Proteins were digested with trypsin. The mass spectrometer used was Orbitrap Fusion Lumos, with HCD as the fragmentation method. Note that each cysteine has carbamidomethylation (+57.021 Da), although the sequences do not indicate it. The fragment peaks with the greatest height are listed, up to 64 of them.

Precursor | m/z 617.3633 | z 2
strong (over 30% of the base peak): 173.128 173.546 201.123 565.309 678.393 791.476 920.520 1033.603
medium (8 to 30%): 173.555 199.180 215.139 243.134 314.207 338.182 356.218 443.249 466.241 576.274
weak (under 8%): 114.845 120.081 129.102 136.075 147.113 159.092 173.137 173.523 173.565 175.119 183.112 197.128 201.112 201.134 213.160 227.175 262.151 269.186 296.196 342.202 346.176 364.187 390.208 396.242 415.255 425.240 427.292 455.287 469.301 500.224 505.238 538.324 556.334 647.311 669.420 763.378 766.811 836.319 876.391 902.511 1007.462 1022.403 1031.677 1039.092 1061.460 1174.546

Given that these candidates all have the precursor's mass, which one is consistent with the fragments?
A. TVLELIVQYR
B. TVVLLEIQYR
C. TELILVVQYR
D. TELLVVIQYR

A
Counting the matched b and y ions gives 14 for A, 5 for B, 5 for C and 5 for D.

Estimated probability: 0.99
Ion assignments:
175.119: y1
338.182: y2
466.241: y3
565.309: y4
678.393: y5
791.476: y6
396.242: y6 2+
920.520: y7
1033.603: y8
201.123: b2
314.207: b3
443.249: b4
556.334: b5
669.420: b6
902.511: y7-H2O
183.112: b2-H2O
296.196: b3-H2O
425.240: b4-H2O
538.324: b5-H2O
173.128: a2
415.255: a4
199.180: internal LI-CO
213.160: internal VL
215.139: internal LE-CO
227.175: internal LI
243.134: internal LE
342.202: internal VLE
356.218: internal LEL
455.287: internal VLEL
469.301: internal LELI
136.075: immonium Y